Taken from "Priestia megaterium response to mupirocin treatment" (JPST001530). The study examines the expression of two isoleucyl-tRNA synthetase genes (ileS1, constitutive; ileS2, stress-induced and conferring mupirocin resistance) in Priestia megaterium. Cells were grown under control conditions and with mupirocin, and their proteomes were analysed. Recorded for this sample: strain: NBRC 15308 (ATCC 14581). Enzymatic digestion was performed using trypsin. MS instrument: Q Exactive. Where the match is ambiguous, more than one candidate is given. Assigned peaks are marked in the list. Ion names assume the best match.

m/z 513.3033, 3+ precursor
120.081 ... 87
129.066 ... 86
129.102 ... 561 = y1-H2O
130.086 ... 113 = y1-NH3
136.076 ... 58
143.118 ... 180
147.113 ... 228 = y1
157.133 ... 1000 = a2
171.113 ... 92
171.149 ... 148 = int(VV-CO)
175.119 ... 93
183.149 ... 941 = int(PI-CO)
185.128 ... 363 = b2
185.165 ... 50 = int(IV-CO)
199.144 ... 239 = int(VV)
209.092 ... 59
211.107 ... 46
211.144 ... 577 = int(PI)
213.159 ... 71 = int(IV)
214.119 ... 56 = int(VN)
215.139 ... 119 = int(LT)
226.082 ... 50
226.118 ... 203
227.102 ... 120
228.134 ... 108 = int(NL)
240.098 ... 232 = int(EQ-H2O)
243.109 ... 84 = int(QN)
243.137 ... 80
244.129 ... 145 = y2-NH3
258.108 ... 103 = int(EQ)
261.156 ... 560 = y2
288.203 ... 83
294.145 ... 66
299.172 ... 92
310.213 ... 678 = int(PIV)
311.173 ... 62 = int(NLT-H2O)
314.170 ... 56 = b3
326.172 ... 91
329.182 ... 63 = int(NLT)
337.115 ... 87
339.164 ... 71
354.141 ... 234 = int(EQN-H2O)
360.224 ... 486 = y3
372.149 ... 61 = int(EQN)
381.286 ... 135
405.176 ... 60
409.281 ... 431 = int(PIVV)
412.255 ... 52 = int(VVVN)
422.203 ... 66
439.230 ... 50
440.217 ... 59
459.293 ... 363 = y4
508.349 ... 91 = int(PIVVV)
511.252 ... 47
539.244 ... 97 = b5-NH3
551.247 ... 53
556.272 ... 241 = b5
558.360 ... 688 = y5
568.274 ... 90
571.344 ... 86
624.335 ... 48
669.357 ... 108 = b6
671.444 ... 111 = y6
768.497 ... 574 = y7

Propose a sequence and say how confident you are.
ALEQNLTPIVVVNK
Match probability: 99%
Next best: none close

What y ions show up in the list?
y1, y2, y3, y4, y5, y6 and y7.

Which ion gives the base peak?
The m/z 157.133 peak is a2, meaning the first 2 residues (AL), charge 1+, minus CO.